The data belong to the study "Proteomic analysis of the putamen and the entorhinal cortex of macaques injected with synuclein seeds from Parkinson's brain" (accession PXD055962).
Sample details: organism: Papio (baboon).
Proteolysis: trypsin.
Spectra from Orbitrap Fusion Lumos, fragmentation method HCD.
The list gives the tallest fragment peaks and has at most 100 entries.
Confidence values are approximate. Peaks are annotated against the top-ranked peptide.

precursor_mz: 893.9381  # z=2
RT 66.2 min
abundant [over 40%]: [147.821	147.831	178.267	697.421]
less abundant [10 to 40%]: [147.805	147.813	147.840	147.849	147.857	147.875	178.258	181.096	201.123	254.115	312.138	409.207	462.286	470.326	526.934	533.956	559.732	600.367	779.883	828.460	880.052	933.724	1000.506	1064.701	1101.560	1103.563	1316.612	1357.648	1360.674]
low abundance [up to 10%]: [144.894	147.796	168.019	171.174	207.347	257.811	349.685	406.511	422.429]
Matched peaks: 600.367: y_6, 697.421: y_7, 828.460: y_8, 1000.506: y_10, 1101.560: y_11, 1360.674: y_13, 779.883: y_15^2, 409.207: b_4-H2O, 201.123: a_2
Peptide call: DLPTMQTGDMPPLSGVK
Confidence: very likely
Alternatives: none found
Elemental formula: C76H127N19O26S2 | Theoretical neutral mass: 1785.8641 Da | Bond coverage: 7 of 16 | Protein match: Ankyrin 2 (ANK2, A0A2I3MZ30) | Position in protein: 3232-3248 | Stretches of unproven order: D1-L2, P3-T4, M5-Q6, G8-D9, P12-K17